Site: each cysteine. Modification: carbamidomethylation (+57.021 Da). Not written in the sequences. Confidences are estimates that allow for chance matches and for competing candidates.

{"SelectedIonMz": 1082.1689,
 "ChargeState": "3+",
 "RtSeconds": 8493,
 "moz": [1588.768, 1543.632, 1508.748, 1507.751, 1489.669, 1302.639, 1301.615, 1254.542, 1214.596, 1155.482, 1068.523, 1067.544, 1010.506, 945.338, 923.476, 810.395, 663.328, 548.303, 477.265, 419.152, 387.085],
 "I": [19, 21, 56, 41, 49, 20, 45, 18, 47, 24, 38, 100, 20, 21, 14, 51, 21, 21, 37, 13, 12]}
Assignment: ESYGYTEDPIVSSDIVGMSFGSLFDATQTK 90%
PTMs: none | Precursor mass error: +1.3 ppm | Explained intensity: 76% | Bond coverage: 15 of 29 | Protein's organism: Streptococcus mutans | Measured neutral mass: 3243.485 Da | Order not fixed by the main ion series: E1-D8, P9-I10, S12-D14, G17-M18, T27-K30
Fragment ions: y10 = 1067.544, y7 = 810.395, y14 = 1489.669, y11 = 1214.596, y12 = 1301.615, y4 = 477.265, b10 = 1155.482, b14 = 1543.632, b8 = 945.338, y6 = 663.328, y5 = 548.303, y9 = 1010.506, y15 = 1588.768, b11 = 1254.542, y8 = 923.476, b4-H2O = 419.152

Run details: This one is from Streptococcus mutans serotype C. Experimental condition: material: cytoplasmic membrane; medium: Terleckyj defined medium; genotype: srtA deletion. The sample was digested using trypsin. The peptides were measured on Q Exactive HF.